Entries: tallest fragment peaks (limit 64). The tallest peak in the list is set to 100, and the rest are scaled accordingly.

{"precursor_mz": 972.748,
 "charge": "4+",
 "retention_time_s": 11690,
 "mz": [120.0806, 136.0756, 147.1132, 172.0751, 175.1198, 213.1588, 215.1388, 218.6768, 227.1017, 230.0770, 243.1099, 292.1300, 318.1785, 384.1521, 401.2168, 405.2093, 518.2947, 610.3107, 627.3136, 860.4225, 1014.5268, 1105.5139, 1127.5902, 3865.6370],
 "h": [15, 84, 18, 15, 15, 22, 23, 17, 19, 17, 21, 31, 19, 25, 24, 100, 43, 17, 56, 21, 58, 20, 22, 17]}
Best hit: LTSADMAAVNDAILYQLNSDVSLINQLGYYIISGGGK
Estimated probability: 60%
Other candidates: n/a
Precursor neutral mass: 3886.963 Da
Annotated peaks:
147.11: y1
318.18: y4
405.21: y5
518.29: y6
1014.53: y10
215.14: b2
860.42: b9
230.08: int. ND
243.11: int. NQ
292.13: int. YQ
136.08: Imm-Y

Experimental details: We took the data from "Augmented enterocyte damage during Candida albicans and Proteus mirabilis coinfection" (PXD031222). The study covers Candida albicans and Proteus mirabilis HI4320. Cleavage enzyme: trypsin. Instrument of acquisition: Q Exactive HF.